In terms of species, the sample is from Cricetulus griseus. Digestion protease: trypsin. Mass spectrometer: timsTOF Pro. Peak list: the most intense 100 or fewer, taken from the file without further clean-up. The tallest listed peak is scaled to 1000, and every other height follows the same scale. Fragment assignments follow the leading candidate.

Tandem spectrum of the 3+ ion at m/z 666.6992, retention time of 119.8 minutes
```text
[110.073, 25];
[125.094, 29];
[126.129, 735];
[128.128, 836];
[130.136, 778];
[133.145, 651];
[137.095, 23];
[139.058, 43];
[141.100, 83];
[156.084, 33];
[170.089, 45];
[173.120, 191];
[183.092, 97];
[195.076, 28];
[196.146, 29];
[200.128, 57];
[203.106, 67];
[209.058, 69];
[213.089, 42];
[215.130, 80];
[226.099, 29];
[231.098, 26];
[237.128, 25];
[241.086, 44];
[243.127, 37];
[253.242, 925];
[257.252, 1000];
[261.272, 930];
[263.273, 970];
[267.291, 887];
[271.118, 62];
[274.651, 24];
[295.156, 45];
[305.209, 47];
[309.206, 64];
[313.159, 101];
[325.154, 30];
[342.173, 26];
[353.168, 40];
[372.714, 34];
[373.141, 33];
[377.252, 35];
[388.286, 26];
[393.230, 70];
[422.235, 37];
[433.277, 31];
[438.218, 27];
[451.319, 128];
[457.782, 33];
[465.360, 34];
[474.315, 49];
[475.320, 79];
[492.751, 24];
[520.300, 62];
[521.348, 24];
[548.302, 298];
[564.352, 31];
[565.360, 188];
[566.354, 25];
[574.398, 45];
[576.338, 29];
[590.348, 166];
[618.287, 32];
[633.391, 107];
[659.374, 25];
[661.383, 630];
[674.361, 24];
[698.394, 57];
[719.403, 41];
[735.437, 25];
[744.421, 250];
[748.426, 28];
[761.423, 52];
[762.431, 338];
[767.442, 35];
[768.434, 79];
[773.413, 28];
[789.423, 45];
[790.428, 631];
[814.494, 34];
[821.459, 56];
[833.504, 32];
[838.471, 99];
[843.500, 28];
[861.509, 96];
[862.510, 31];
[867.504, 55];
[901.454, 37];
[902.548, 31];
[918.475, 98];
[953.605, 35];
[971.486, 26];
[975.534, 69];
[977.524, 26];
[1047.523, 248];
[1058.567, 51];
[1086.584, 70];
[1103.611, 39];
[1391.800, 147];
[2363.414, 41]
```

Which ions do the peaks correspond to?
y1 +K(+304.21)	451.319
y2 +N	565.360
y4 +AM	767.442
y5 +A	838.471
b2 +(+304.21)-EN	548.302
b3 +L	661.383
b4 +E	790.428
b5 +Q	918.475
b6 +E	1047.523
y5-NH3	821.459
b4-NH3	773.413
b5-NH3	901.454
a2	520.300
a3	633.391
a4	762.431
reporter ion	126.129
reporter ion	128.128
reporter ion	130.136
reporter ion	133.145

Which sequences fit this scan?
* (+304.21)-ENLEQEIAAMNK(+304.21), 0.99

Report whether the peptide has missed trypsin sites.
None present.